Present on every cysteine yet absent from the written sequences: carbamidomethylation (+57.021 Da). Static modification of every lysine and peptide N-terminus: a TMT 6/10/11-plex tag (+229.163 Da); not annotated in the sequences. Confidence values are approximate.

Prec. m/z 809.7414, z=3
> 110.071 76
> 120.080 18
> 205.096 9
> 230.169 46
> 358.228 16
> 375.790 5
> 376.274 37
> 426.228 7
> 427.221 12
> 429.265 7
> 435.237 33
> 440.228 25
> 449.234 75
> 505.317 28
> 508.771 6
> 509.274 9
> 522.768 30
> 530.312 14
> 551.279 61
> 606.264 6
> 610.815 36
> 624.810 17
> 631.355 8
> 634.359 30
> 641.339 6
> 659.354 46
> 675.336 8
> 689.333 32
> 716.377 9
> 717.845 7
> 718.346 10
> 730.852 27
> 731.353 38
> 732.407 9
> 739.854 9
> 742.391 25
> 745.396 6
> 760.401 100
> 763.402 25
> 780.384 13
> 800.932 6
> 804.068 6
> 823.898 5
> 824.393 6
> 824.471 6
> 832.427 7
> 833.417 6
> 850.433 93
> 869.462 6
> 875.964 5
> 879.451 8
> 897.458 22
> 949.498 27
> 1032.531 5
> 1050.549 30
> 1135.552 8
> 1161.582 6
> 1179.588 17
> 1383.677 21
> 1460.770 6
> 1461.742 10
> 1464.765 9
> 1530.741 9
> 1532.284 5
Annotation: imm. H = 110.071, imm. F = 120.080, int(FG) = 205.096, cleaved tag = 230.169, b1 = 358.228, y1 = 376.274, b2 = 429.265, b6-H2O++ = 440.228, b6++ = 449.234, y2 = 505.317, b7++ = 522.768, b3 = 530.312, b8++ = 551.279, b9++ = 624.810, a4 = 631.355, y3 = 634.359, b4-H2O = 641.339, b4 = 659.354, b10++ = 689.333, b11-H2O++ = 730.852, b11-H2O++ iso1 = 731.353, a5 = 732.407, b11++ = 739.854, b5-H2O = 742.391, y4-H2O = 745.396, b5 = 760.401, y4 = 763.402, b12-H2O++ = 780.384, p-NH3+++ = 804.068, b13-H2O++ = 823.898, b13-NH3++ = 824.393, y5-H2O = 832.427, y5 = 850.433, a6 = 869.462, b6-H2O = 879.451, b6 = 897.458, y6 = 949.498, y7-H2O = 1032.531, y7 = 1050.549, y8-H2O = 1161.582, y8 = 1179.588, y10 = 1383.677, y11 = 1530.741
Putative peptide: QATETHFGFETVSEEEK 99%
PTMs: only the fixed ones | Elemental formula: C101[13C]8H165N23[15N]2O37 | Calculated monoisotopic mass: 2426.2007 Da | Precursor mass error: +0.7 ppm | Explained intensity: 84% | Cleavages seen: 16 of 16 | Organism: Felis catus

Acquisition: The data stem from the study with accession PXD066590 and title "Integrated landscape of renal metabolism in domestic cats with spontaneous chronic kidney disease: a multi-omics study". Material from Felis catus was analysed. Sample details: material: kidney cortex. Enzyme used for proteolysis: trypsin. MS used: Orbitrap Fusion Lumos.